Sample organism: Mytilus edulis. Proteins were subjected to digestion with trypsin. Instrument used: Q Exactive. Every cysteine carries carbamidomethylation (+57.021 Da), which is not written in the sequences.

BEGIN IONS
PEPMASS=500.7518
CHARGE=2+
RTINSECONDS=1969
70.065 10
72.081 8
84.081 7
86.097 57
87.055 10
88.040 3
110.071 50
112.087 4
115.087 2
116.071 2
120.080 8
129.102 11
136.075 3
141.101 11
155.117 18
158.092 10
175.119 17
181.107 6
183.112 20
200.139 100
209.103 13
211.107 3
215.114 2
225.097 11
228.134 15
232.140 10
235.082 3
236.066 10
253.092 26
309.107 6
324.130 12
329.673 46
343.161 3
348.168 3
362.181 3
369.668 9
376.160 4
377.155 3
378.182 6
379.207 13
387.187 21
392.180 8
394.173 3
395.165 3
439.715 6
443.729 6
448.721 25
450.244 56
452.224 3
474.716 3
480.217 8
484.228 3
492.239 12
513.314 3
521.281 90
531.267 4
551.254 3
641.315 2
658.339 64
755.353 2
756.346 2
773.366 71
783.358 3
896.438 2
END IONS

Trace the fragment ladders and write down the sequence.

With m/z 500.7518 and charge 2+, the precursor has a neutral mass of 999.489 Da.

y ladder, starting at 19.018 for water plus a proton, read from the C-terminus:
y1 175.119: +156.101 = R
y2 232.140: +57.021 = G
y3 379.207: +147.067 = F
y4 450.244: +71.037 = A
y5 521.281: +71.037 = A
y6 658.339: +137.058 = H
y7 773.366: +115.027 = D
The whole peptide (MH+) lies 227.13 above the last y ion, matching tentatively A + R, or L/I + N, or Q + V, order unknown

The b ladder begins at 1.007 (a proton) and is read from the N-terminus:
b2 228.134: +227.127 = tentatively A + R, or L/I + N, or Q + V, order unknown
b3 343.161: +115.027 = D
b4 480.217: +137.056 = H
b5 551.254: +71.037 = A

Combined: {227.127}DHAAFGR. These steps give only the mass of each gap.

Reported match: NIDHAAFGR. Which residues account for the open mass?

The gap of 227.127 is NI, calculated 227.127.
The whole peptide comes to 999.489 Da, against 999.489 measured.

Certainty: firm
Peak assignments:
- y1, 175.12
- y2, 232.14
- y3, 379.21
- y4, 450.24
- y5, 521.28
- y6, 658.34
- y6 2+, 329.67
- y7, 773.37
- y7 2+, 387.19
- y8 2+, 443.73
- b2, 228.13
- b3, 343.16
- b4, 480.22
- b5, 551.25
- y1-NH3, 158.09
- y2-NH3, 215.11
- y3-NH3, 362.18
- y6-NH3, 641.32
- y7-H2O, 755.35
- y7-NH3, 756.35
- y7-H2O 2+, 378.18
- b2-NH3, 211.11
- a1, 87.06
- a2, 200.14
- a4, 452.22
- prec-NH3 2+, 492.24
- int HA-CO, 181.11
- int HA, 209.10
- int DH-CO, 225.10
- int DH, 253.09
- int DHA, 324.13
- int DHAA, 395.17
- imm L/I, 86.10
- imm D, 88.04
- imm H, 110.07
- imm R-NH3, 112.09
- imm F, 120.08